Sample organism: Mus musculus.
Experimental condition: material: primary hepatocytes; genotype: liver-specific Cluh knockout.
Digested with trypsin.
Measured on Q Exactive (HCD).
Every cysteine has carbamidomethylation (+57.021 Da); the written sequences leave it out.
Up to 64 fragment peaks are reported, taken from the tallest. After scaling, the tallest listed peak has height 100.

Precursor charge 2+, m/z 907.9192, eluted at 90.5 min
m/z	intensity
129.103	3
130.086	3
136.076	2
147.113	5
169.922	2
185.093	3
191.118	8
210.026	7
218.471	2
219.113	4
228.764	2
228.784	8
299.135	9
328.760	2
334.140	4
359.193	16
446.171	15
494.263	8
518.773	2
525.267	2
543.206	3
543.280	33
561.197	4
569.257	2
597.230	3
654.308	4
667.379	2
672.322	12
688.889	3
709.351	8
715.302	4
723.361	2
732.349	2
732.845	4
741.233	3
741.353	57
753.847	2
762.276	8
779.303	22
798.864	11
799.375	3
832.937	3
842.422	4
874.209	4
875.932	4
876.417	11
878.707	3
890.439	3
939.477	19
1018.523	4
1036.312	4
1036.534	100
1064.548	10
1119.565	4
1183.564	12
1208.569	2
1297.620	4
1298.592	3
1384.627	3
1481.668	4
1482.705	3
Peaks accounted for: 129.103 is y1-H2O, 130.086 is y1-NH3, 147.113 is y1, 185.093 is internal-PS, 191.118 is a2, 219.113 is b2, 299.135 is internal-PSN, 334.140 is b3, 359.193 is y3, 446.171 is internal-PSNM(ox), 494.263 is internal-PPGIE, 518.773 is y10²⁺, 525.267 is y5-H2O, 543.280 is y5, 654.308 is y6-H2O, 672.322 is y6, 709.351 is y14-CH4SO²⁺, 715.302 is b7-CH4SO, 732.349 is y14-H2O²⁺, 732.845 is y14-NH3²⁺, 741.353 is y14²⁺, 762.276 is b7-NH3, 779.303 is b7, 798.864 is y15²⁺, 842.422 is y8, 939.477 is y9, 1018.523 is y10-H2O, 1036.534 is y10, 1119.565 is y11-CH4SO, 1183.564 is y11, 1297.620 is y12, 1384.627 is y13
ID: AFDPSNM(ox)PPGIEPSPDK (prob. 0.99)
Calculated mass: 1813.8193 Da
Explained intensity: 79%
Cleavages seen: 12 of 16
Precursor neutral mass: 1813.824 Da
Termini: one end was not made by the enzyme
Stretches of unproven order: A1-F2, G10-I11, P13-S14, P15-D16